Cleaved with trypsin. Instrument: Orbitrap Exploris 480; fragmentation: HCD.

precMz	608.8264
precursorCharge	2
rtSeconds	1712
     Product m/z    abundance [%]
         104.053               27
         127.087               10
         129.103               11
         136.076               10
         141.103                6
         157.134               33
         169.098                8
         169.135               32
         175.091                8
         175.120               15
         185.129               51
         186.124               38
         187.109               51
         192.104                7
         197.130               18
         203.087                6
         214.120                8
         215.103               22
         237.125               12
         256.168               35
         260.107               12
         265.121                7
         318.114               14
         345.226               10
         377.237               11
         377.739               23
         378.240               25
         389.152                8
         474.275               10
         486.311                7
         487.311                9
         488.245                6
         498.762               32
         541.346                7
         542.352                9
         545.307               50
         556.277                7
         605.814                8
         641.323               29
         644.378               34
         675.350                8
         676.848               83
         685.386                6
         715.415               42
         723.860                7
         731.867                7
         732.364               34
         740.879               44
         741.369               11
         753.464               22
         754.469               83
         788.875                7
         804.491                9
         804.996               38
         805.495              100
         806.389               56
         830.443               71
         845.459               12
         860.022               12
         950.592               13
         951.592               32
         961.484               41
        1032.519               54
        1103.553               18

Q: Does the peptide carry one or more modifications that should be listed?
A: No modification to report.

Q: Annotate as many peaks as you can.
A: 104.053 imm. M, 157.134 a2, 175.120 y1, 185.129 b2, 256.168 b3, 318.114 AMD internal, 345.226 y3, 389.152 AAMD internal, 474.275 y4, 545.307 y5, 644.378 y6, 715.415 y7, 830.443 y8, 961.484 y9, 1032.519 y10, 1103.553 y11

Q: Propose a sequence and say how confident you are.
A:
1. LAAMDAVAEAVR: 0.99

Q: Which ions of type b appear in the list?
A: b2 and b3.

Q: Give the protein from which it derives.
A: Beta-N-acetylhexosaminidase (C3Y92_11825, A0A4P6HP63, Solidesulfovibrio carbinolicus), residues 340 to 351.